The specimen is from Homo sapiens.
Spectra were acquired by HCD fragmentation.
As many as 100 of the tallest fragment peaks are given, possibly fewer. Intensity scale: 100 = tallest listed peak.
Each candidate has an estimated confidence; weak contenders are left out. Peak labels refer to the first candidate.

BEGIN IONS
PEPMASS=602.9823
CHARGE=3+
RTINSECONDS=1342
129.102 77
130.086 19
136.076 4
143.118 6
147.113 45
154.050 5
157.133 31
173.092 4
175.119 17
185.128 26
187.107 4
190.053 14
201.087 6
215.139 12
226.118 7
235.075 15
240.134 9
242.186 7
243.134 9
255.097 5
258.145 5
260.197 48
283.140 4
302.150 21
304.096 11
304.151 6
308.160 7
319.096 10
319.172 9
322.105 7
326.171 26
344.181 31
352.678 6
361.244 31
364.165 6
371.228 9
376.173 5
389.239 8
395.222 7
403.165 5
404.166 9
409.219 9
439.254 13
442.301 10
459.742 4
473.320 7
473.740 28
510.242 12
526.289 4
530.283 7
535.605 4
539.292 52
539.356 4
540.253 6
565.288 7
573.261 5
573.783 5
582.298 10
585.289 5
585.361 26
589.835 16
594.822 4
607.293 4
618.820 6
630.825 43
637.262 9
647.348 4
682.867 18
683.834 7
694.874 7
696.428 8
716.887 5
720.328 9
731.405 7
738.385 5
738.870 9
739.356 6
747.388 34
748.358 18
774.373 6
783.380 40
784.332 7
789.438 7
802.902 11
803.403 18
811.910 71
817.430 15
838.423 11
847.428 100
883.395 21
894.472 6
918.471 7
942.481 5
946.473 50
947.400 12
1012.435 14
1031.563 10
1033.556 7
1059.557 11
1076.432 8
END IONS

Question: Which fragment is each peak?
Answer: [(147.11, "y1"), (473.32, "y4"), (731.41, "y6"), (894.47, "y7"), (589.84, "y9 2+"), (647.35, "y10 2+"), (682.87, "y11 2+"), (747.39, "y12 2+"), (811.91, "y13 2+"), (847.43, "y14 2+"), (565.29, "y14 3+"), (185.13, "b2"), (129.10, "y1-H2O"), (130.09, "y1-NH3"), (738.39, "y12-H2O 2+"), (738.87, "y12-NH3 2+"), (802.90, "y13-H2O 2+"), (803.40, "y13-NH3 2+"), (838.42, "y14-H2O 2+"), (157.13, "a2"), (136.08, "imm(Y)")]

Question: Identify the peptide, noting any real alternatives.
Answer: {"IAEEADRKYEEVARK": 0.99}